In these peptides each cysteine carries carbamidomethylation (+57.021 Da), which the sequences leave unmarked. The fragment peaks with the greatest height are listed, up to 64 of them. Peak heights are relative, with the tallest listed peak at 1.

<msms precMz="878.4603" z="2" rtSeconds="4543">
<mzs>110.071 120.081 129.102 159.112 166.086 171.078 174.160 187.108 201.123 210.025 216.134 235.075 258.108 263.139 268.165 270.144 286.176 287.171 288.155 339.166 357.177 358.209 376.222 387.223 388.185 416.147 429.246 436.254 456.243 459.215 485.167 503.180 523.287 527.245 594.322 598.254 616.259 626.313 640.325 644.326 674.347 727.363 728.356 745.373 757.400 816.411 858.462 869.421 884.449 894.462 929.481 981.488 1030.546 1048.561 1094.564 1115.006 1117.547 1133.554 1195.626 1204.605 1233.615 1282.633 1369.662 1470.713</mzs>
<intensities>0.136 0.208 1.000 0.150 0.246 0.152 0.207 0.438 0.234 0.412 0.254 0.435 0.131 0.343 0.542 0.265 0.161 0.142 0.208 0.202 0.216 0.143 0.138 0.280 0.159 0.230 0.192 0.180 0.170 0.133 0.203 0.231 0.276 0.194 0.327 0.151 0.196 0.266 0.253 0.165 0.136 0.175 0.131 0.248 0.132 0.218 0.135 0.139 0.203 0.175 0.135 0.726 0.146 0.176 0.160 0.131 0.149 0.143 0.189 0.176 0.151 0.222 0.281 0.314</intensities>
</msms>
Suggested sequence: VSVTSSTISSNVASKAAF
Probability: 99%
Lower-ranked matches: none found
Mods: none; Molecular formula: C75H126N20O28; Theoretical neutral mass: 1754.9050 Da; Backbone bonds with an ion: 11 of 17; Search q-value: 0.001; From protein: Keratin, type II cytoskeletal 2 epidermal (KRT2, P35908); Position in protein: 501-518; Organism: Homo sapiens; Measured neutral mass: 1754.906 Da; Stretches of unproven order: V1-S2, S10-V12, K15-A17
Peak labels: 120.08: imm. F, 159.11: a_2+, 166.09: y_1+, 187.11: b_2+, 268.17: b_3-H2O+, 270.14: int SVT-H2O, 286.18: b_3+, 287.17: int ASK, 288.16: int SVT, 358.21: int ASKA, 387.22: b_4+, 436.25: y_4+, 456.24: b_5-H2O+, 523.29: y_5+, 594.32: y_6+, 644.33: b_7-H2O+, 727.36: y_15-NH3++, 757.40: b_8-H2O+, 894.46: y_9+, 981.49: y_10+, 1094.56: y_11+, 1195.63: y_12+, 1233.62: b_13+

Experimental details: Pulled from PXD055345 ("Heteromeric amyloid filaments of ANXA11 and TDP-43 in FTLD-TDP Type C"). The specimen is from Homo sapiens. Digestion: chymotrypsin. How were the spectra acquired? On Q Exactive Plus, using HCD.